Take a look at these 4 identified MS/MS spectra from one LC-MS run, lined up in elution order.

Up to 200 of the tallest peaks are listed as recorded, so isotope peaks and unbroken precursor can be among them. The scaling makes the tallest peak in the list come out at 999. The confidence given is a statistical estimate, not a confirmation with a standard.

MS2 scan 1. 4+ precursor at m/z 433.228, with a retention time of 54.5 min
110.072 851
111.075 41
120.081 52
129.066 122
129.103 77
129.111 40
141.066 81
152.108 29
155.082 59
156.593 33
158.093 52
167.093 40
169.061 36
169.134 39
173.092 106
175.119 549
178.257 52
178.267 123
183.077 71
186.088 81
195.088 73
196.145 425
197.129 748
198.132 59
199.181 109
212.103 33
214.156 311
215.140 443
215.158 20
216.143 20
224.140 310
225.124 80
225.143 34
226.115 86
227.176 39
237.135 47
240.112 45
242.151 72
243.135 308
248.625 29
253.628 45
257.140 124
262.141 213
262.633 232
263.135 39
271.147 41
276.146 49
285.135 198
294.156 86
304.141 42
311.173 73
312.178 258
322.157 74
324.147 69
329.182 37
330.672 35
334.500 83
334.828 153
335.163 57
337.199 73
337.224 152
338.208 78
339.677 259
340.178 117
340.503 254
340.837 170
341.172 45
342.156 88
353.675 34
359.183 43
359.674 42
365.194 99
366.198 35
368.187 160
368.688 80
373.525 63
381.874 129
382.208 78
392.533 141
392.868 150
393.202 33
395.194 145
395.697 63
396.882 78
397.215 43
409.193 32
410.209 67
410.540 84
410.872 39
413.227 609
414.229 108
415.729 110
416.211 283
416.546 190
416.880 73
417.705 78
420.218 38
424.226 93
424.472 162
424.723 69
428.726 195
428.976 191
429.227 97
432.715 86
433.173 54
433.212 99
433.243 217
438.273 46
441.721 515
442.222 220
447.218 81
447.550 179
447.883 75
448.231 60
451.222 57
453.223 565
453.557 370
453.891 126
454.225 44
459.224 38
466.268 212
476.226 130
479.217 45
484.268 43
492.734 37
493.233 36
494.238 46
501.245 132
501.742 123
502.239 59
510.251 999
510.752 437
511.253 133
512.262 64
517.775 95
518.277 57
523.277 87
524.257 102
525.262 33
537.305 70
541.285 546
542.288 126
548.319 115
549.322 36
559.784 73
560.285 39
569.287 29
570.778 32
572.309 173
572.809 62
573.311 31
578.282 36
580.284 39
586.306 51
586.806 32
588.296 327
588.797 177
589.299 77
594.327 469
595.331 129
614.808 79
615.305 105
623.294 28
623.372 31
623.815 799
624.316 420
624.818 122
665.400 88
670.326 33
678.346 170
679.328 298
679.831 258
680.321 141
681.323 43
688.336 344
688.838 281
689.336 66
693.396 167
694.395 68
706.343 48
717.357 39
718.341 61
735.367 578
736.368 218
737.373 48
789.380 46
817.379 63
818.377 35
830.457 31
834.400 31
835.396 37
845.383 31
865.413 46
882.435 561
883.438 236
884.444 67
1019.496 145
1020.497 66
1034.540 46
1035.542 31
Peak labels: [(110.072, "imm. H"), (111.075, "imm. H isotope"), (120.081, "imm. F"), (129.066, "internal-AG"), (156.593, "y2 2+"), (158.093, "y1-NH3"), (167.093, "internal-GH-CO"), (175.119, "y1"), (195.088, "internal-GH"), (199.181, "internal-LL-CO"), (214.156, "a2"), (215.140, "internal-LE-CO"), (215.158, "a2 isotope"), (216.143, "internal-LE-CO isotope"), (224.140, "b2-H2O"), (225.124, "b2-NH3"), (225.143, "b2-H2O isotope"), (227.176, "internal-LL"), (237.135, "internal-VH"), (242.151, "b2"), (243.135, "internal-LE"), (257.140, "internal-HF-CO"), (262.141, "y4-H2O 2+"), (262.633, "y4-NH3 2+"), (263.135, "y4-NH3 2+ isotope"), (271.147, "y4 2+"), (285.135, "internal-HF"), (294.156, "internal-GVH"), (312.178, "y2"), (330.672, "y5-H2O 2+"), (337.224, "b3-H2O"), (338.208, "b3-NH3"), (339.677, "y5 2+"), (340.178, "y5 2+ isotope"), (340.503, "y8 3+"), (340.837, "y8 3+ isotope"), (341.172, "y8 3+ 2nd isotope"), (342.156, "internal-HFG"), (359.183, "y6-H2O 2+"), (359.674, "y6-NH3 2+"), (365.194, "internal-AGVH"), (366.198, "internal-AGVH isotope"), (368.187, "y6 2+"), (368.688, "y6 2+ isotope"), (373.525, "y9 3+"), (392.533, "y10 3+"), (392.868, "y10 3+ isotope"), (393.202, "y10 3+ 2nd isotope"), (413.227, "y3"), (414.229, "y3 isotope"), (415.729, "b8-H2O 2+"), (416.211, "y11 3+"), (416.546, "y11 3+ isotope"), (416.880, "y11 3+ 2nd isotope"), (428.726, "p-H2O 4+"), (428.976, "p-NH3 4+"), (429.227, "p-NH3 4+ isotope"), (441.721, "y7 2+"), (442.222, "y7 2+ isotope"), (459.224, "y12 3+"), (466.268, "b4-H2O"), (479.217, "internal-HFGH"), (501.245, "y8-H2O 2+"), (510.251, "y8 2+"), (510.752, "y8 2+ isotope"), (511.253, "y8 2+ 2nd isotope"), (517.775, "b10-H2O 2+"), (518.277, "b10-H2O 2+ isotope"), (523.277, "y4-H2O"), (524.257, "y4-NH3"), (525.262, "y4-NH3 isotope"), (537.305, "b5-H2O"), (541.285, "y4"), (542.288, "y4 isotope"), (559.784, "y9 2+"), (560.285, "y9 2+ isotope"), (586.306, "b11-H2O 2+"), (586.806, "b11-H2O 2+ isotope"), (588.296, "y10 2+"), (588.797, "y10 2+ isotope"), (589.299, "y10 2+ 2nd isotope"), (594.327, "b6-H2O"), (595.331, "b6-H2O isotope"), (614.808, "y11-H2O 2+"), (615.305, "y11-NH3 2+"), (623.815, "y11 2+"), (624.316, "y11 2+ isotope"), (624.818, "y11 2+ 2nd isotope"), (678.346, "y5"), (679.328, "y12-H2O 2+"), (679.831, "y12-H2O 2+ isotope"), (688.336, "y12 2+"), (688.838, "y12 2+ isotope"), (689.336, "y12 2+ 2nd isotope"), (693.396, "b7-H2O"), (694.395, "b7-H2O isotope"), (717.357, "y6-H2O"), (718.341, "y6-NH3"), (735.367, "y6"), (736.368, "y6 isotope"), (737.373, "y6 2nd isotope"), (830.457, "b8-H2O"), (865.413, "y7-NH3"), (882.435, "y7"), (883.438, "y7 isotope"), (884.444, "y7 2nd isotope"), (1019.496, "y8"), (1020.497, "y8 isotope"), (1034.540, "b10-H2O"), (1035.542, "b10-H2O isotope")]
ID: QLLEAGVHFGHQTHR, 0.99

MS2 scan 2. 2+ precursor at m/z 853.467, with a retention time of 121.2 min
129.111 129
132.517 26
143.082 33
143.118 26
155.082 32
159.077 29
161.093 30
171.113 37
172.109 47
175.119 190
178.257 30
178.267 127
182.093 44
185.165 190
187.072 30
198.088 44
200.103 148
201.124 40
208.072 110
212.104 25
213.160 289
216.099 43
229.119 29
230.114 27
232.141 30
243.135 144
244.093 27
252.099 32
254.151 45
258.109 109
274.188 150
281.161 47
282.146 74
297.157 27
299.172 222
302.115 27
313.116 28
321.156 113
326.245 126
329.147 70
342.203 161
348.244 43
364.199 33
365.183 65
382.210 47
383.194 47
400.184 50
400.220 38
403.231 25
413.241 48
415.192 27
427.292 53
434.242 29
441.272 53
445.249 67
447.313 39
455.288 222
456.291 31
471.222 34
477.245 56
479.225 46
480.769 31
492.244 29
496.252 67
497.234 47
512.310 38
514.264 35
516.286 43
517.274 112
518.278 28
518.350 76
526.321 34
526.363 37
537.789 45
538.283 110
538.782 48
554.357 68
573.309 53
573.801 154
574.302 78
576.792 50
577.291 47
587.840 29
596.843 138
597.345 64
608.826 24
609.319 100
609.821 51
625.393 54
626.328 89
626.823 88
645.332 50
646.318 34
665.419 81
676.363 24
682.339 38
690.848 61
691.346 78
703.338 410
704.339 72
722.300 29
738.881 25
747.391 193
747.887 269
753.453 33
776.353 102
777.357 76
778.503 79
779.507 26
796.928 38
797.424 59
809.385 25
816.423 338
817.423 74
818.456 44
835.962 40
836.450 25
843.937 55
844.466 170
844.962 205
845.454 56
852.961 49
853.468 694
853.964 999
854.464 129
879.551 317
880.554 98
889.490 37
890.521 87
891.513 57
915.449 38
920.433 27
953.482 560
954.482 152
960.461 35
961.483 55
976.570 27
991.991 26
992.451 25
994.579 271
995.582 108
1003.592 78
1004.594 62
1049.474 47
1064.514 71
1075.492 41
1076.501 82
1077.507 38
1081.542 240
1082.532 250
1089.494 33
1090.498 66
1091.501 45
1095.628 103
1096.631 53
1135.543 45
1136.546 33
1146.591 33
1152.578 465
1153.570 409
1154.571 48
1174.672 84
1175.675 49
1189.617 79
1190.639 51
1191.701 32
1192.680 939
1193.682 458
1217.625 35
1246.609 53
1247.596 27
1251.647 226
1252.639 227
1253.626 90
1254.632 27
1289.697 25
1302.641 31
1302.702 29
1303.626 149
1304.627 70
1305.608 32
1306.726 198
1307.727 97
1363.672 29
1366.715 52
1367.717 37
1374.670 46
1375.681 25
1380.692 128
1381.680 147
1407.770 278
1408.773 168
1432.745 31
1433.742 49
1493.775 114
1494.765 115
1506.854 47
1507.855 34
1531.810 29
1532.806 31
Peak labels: [(175.119, "y1"), (185.165, "a2"), (213.160, "b2"), (274.188, "y2"), (299.172, "internal-VAQ"), (326.245, "b3"), (342.203, "internal-VLE"), (403.231, "y3"), (413.241, "internal-LEVA"), (427.292, "a4"), (441.272, "internal-VLEV"), (455.288, "b4"), (456.291, "b4 isotope"), (477.245, "y8 2+"), (517.274, "y4"), (518.278, "y4 isotope"), (526.363, "a5"), (554.357, "b5"), (576.792, "y10 2+"), (577.291, "y10 2+ isotope"), (625.393, "b6"), (626.328, "y11 2+"), (646.318, "y5"), (682.339, "y12-NH3 2+"), (690.848, "y12 2+"), (691.346, "y12 2+ isotope"), (703.338, "y6"), (704.339, "y6 isotope"), (738.881, "y13-NH3 2+"), (747.391, "y13 2+"), (747.887, "y13 2+ isotope"), (753.453, "b7"), (796.928, "y14 2+"), (797.424, "y14 2+ isotope"), (816.423, "y7"), (817.423, "y7 isotope"), (844.466, "p-H2O 2+"), (844.962, "p-H2O 2+ isotope"), (853.468, "p 2+"), (853.964, "p 2+ isotope"), (854.464, "p 2+ 2nd isotope"), (953.482, "y8"), (954.482, "y8 isotope"), (1003.592, "b9"), (1004.594, "b9 isotope"), (1064.514, "y9-NH3"), (1081.542, "y9"), (1135.543, "y10-NH3"), (1136.546, "y10-NH3 isotope"), (1152.578, "y10"), (1251.647, "y11"), (1252.639, "y11 isotope"), (1363.672, "y12-NH3"), (1380.692, "y12"), (1432.745, "b13"), (1433.742, "b13 isotope"), (1493.775, "y13"), (1531.810, "b14"), (1532.806, "b14 isotope")]
ID: LVLEVAQHLGENEVR, 0.99

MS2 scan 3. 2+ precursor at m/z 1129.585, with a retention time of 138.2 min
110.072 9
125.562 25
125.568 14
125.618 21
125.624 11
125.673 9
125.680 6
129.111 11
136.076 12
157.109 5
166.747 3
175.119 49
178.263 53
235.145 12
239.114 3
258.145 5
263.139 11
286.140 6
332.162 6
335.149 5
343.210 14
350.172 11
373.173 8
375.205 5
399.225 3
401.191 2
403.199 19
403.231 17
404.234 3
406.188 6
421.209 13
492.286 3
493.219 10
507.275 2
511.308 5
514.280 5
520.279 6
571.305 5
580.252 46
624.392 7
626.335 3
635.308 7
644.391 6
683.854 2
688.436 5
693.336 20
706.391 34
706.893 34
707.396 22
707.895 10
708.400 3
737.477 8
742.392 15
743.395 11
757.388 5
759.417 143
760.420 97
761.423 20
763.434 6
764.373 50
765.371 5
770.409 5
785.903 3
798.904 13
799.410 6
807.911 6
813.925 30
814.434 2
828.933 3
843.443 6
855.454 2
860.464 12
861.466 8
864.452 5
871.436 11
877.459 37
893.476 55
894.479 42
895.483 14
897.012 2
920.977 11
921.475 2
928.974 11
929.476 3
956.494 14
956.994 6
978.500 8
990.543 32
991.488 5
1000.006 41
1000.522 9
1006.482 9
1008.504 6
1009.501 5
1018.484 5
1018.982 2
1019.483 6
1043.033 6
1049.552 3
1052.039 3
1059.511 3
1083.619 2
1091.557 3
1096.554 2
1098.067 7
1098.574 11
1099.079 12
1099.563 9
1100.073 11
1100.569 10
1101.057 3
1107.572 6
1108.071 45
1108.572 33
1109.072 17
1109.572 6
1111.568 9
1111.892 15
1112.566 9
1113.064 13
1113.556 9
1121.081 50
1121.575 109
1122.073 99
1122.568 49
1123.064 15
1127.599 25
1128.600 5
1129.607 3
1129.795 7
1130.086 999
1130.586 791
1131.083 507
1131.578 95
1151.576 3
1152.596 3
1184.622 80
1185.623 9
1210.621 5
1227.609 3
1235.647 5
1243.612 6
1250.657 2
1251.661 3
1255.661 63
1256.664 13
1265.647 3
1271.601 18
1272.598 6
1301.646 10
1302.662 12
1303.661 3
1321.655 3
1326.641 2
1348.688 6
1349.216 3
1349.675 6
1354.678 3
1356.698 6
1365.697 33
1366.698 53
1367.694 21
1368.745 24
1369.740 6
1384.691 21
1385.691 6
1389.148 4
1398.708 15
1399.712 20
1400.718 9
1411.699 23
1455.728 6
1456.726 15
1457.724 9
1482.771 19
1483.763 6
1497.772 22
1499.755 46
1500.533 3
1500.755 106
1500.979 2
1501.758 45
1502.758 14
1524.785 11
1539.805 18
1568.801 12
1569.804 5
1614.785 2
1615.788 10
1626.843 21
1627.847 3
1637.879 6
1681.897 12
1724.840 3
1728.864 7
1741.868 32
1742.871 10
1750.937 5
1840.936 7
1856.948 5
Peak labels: [(110.072, "imm. H"), (157.109, "y1-H2O"), (175.119, "y1"), (375.205, "internal-FNI"), (401.191, "b3-NH3"), (403.231, "y3"), (404.234, "y3 isotope"), (514.280, "b4-NH3"), (644.391, "b5"), (742.392, "b6-NH3"), (743.395, "b6-NH3 isotope"), (759.417, "b6"), (760.420, "b6 isotope"), (761.423, "b6 2nd isotope"), (798.904, "b14-NH3 2+"), (799.410, "b14-NH3 2+ isotope"), (843.443, "b7-NH3"), (860.464, "b7"), (861.466, "b7 isotope"), (893.476, "y7"), (894.479, "y7 isotope"), (895.483, "y7 2nd isotope"), (920.977, "y16 2+"), (921.475, "y16 2+ isotope"), (1008.504, "y8"), (1009.501, "y8 isotope"), (1107.572, "y9"), (1121.081, "p-NH3 2+"), (1121.575, "p-NH3 2+ isotope"), (1122.073, "p-NH3 2+ 2nd isotope"), (1122.568, "p-NH3 2+ 3rd isotope"), (1227.609, "y10-NH3"), (1250.657, "b11"), (1251.661, "b11 isotope"), (1301.646, "y11"), (1365.697, "b12"), (1366.698, "b12 isotope"), (1367.694, "b12 2nd isotope"), (1398.708, "y12"), (1399.712, "y12 isotope"), (1400.718, "y12 2nd isotope"), (1499.755, "y13"), (1614.785, "y14"), (1840.936, "y16")]
ID: RFNIIDTPGHVDFTIEVER, 0.99

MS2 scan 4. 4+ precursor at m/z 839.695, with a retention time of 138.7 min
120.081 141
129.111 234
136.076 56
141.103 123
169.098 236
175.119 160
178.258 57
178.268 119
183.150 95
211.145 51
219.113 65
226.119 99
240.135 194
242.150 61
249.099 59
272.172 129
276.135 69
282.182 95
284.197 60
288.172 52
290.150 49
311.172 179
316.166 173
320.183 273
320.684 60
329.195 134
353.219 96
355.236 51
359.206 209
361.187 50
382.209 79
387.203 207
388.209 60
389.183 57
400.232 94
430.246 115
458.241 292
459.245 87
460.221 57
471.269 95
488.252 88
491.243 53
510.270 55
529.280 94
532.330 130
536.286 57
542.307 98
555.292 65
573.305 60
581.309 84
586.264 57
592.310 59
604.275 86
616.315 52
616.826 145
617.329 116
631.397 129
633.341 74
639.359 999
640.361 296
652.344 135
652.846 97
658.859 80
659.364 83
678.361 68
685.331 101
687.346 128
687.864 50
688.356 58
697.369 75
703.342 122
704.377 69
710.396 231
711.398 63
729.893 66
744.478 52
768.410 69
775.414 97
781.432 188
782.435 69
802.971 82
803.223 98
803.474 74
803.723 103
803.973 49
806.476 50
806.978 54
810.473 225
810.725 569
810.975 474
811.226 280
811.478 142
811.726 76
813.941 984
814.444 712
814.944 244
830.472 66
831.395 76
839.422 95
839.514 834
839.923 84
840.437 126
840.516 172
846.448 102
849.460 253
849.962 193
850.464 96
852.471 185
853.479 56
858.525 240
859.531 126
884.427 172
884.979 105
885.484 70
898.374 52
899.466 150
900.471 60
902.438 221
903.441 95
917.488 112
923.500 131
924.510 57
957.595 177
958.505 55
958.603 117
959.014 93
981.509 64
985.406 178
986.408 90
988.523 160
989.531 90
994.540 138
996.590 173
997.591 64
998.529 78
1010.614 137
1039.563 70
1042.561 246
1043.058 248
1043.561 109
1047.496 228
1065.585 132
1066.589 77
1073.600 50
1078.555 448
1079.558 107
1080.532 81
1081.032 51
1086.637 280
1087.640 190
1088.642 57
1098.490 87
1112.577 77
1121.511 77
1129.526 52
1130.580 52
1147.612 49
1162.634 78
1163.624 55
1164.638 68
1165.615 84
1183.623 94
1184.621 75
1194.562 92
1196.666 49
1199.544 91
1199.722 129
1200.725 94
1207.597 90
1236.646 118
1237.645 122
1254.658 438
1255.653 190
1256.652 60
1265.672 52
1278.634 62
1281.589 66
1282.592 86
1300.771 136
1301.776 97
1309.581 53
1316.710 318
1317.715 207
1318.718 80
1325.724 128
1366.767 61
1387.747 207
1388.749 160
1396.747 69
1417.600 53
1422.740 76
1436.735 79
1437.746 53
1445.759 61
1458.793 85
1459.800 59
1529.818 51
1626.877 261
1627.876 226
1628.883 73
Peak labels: [(120.081, "imm. F"), (136.076, "imm. Y"), (141.103, "internal-AP-CO"), (169.098, "internal-AP"), (175.119, "y1"), (183.150, "internal-PI-CO"), (211.145, "internal-PI"), (219.113, "internal-AF"), (226.119, "internal-PQ"), (240.135, "internal-AAP"), (282.182, "internal-API"), (290.150, "internal-AFA"), (311.172, "internal-AAPA"), (316.166, "internal-PAF"), (320.183, "y7 2+"), (320.684, "y7 2+ isotope"), (329.195, "y3"), (353.219, "internal-APIA"), (361.187, "internal-AFAA"), (382.209, "internal-PAAAA"), (387.203, "internal-APAF"), (388.209, "internal-APAF isotope"), (389.183, "internal-PQY"), (400.232, "y4"), (458.241, "internal-PAFAA"), (459.245, "internal-PAFAA isotope"), (471.269, "y5"), (488.252, "internal-PQYV"), (542.307, "y6"), (555.292, "internal-PAFAAP"), (573.305, "y14-NH3 2+"), (586.264, "b6-H2O"), (604.275, "b6"), (639.359, "y7"), (640.361, "y7 isotope"), (658.859, "y16-H2O 2+"), (659.364, "y16-H2O 2+ isotope"), (685.331, "b7-H2O"), (687.346, "internal-PQYVQA"), (688.356, "internal-PQYVQA isotope"), (703.342, "b7"), (710.396, "y8"), (711.398, "y8 isotope"), (729.893, "y18-H2O 2+"), (781.432, "y9"), (782.435, "y9 isotope"), (813.941, "y20-H2O 2+"), (814.444, "y20-H2O 2+ isotope"), (814.944, "y20-H2O 2+ 2nd isotope"), (831.395, "b8"), (849.460, "y21-H2O 2+"), (849.962, "y21-H2O 2+ isotope"), (850.464, "y21-H2O 2+ 2nd isotope"), (852.471, "y10"), (853.479, "y10 isotope"), (884.427, "b9-H2O"), (884.979, "y22-H2O 2+"), (885.484, "y22-H2O 2+ isotope"), (902.438, "b9"), (903.441, "b9 isotope"), (923.500, "y11"), (924.510, "y11 isotope"), (958.505, "y23-H2O 2+"), (959.014, "y23-NH3 2+"), (994.540, "y12"), (1042.561, "y25-H2O 2+"), (1043.058, "y25-H2O 2+ isotope"), (1043.561, "y25-H2O 2+ 2nd isotope"), (1065.585, "y13"), (1066.589, "y13 isotope"), (1112.577, "b11"), (1162.634, "y14"), (1183.623, "b12"), (1184.621, "b12 isotope"), (1236.646, "b13-H2O"), (1237.645, "b13-H2O isotope"), (1254.658, "b13"), (1255.653, "b13 isotope"), (1256.652, "b13 2nd isotope"), (1316.710, "y16-H2O"), (1317.715, "y16-H2O isotope"), (1318.718, "y16-H2O 2nd isotope"), (1387.747, "y17-H2O"), (1388.749, "y17-H2O isotope"), (1422.740, "b15"), (1458.793, "y18-H2O"), (1459.800, "y18-H2O isotope"), (1529.818, "y19-H2O"), (1626.877, "y20-H2O"), (1627.876, "y20-H2O isotope"), (1628.883, "y20-H2O 2nd isotope")]
ID: GGTPQYVQAPIAAPAFAAPAAAATPAAAAAAPAAAPGR, 0.99

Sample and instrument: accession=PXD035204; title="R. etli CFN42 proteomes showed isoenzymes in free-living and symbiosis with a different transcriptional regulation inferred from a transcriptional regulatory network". The sample was obtained from Rhizobium etli CFN 42. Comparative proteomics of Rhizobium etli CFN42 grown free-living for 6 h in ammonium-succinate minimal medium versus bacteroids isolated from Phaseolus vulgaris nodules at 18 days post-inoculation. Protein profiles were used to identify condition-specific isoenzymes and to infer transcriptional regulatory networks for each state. Proteins were digested with trypsin. Instrument: LTQ; fragmentation: HCD.